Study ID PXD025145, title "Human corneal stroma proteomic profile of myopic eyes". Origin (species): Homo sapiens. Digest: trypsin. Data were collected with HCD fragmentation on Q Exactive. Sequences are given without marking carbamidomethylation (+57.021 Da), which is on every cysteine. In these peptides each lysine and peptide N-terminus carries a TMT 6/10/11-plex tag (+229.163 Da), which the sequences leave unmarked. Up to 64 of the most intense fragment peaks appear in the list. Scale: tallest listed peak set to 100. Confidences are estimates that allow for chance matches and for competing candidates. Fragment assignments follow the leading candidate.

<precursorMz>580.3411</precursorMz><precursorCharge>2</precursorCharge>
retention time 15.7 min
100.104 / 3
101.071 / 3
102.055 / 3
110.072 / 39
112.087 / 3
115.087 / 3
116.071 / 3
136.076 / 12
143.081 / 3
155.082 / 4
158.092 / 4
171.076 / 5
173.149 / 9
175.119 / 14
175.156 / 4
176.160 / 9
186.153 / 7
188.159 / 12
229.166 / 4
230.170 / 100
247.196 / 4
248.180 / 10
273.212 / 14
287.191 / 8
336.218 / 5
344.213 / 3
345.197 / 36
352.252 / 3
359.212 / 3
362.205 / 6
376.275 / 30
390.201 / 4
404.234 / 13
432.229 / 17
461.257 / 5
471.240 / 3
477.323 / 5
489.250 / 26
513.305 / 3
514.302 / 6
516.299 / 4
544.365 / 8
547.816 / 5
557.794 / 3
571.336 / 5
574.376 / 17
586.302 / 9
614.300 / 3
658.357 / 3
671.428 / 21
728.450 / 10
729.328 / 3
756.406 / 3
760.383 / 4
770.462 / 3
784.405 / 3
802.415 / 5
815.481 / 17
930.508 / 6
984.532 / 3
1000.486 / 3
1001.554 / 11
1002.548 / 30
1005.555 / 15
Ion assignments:
ion	m/z
y1+ +K	376.275
y2+ +T	477.323
y3+ +P	574.376
y4+ +P	671.428
y4++	336.218
y5+ +G	728.450
y6+ +S	815.481
b1+ +D	345.197
b2+ +S	432.229
b3+ +G	489.250
b4+ +P	586.302
b6+ +PT	784.405
b3-H2O+	471.240
a2+	404.234
a3+	461.257
a6+	756.406
precursor-H2O++	571.336
whole tag	230.170
Leading candidate: DSGPPTK
Conf.: 0.99
Modifications: only the fixed ones
Mass error: +2.3 ppm
Matched intensity: 51%
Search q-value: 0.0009
Organism: Homo sapiens
Measured neutral mass: 1158.668 Da
Order taken from the database: none